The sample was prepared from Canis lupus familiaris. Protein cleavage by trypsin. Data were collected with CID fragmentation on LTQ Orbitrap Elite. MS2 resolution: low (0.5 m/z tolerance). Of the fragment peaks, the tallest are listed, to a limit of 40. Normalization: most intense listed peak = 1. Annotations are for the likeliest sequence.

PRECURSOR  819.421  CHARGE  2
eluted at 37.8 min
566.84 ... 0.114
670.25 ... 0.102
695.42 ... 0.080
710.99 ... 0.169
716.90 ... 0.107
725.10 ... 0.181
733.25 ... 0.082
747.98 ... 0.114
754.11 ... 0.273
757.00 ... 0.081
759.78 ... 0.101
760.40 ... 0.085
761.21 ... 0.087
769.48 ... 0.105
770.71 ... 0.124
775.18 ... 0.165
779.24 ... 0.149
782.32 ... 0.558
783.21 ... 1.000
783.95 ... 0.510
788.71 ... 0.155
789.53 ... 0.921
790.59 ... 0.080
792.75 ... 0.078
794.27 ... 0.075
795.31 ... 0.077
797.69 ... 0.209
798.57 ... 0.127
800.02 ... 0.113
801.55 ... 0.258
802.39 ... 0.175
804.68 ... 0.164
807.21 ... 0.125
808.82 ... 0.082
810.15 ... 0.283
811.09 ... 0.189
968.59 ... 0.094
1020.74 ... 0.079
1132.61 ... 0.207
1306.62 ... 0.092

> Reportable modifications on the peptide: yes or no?
None to report.

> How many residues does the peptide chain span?
15 residues in total.

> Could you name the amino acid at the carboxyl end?
It is glycine (G).

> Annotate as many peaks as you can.
y(6)	670.25
y(7) +V	769.48
y(10) +PEH	1132.61
y(10)^2+	566.84
y(12) +SS	1306.62
y(14)^2+ +FL	783.95
b(9)	968.59
b(13)^2+	725.10
b(14)^2+ +N	782.32

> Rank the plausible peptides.
AFLSSPEHVNRPING 99%